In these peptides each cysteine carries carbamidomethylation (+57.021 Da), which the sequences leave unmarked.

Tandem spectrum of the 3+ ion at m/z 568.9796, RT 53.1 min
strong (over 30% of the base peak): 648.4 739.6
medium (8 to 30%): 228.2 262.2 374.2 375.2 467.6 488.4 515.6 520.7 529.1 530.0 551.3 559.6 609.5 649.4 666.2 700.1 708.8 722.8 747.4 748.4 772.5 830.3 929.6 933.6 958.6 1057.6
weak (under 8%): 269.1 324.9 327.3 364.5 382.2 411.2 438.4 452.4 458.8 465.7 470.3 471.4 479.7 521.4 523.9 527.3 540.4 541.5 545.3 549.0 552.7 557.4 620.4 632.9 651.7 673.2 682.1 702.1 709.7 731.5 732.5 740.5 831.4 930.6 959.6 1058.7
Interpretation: VKPGNIYWVCLLSR
Confidence: near certain, 99%
Runners-up: none in contention
Mods: only the fixed ones
Formula: C79H125N21O19S
Bond coverage: 9 of 13
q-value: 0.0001
Fragment matches:
739.6 → y12 2+
648.4 → y5
375.2 → y3
488.4 → y4
649.4 → y5 isotope
228.2 → b2
772.5 → b7
747.4 → y6
262.2 → y2
467.6 → y7 2+
933.6 → y7
609.5 → b6 or b10 2+
666.2 → b11 2+
374.2 → y6 2+
1057.6 → b9
722.8 → b12 2+
958.6 → b8
549.0 → y8 2+
959.6 → b8 isotope
382.2 → b4
1058.7 → b9 isotope

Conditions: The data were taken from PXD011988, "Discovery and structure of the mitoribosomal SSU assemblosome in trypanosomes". Sample organism: Trypanosoma brucei brucei TREU927. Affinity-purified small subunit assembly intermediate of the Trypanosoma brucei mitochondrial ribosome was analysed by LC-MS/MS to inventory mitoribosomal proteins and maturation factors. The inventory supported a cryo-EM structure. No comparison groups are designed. The protease used was trypsin. Instrument = LTQ Orbitrap Elite. Fragments were measured at unit resolution, so match them within 0.5 m/z.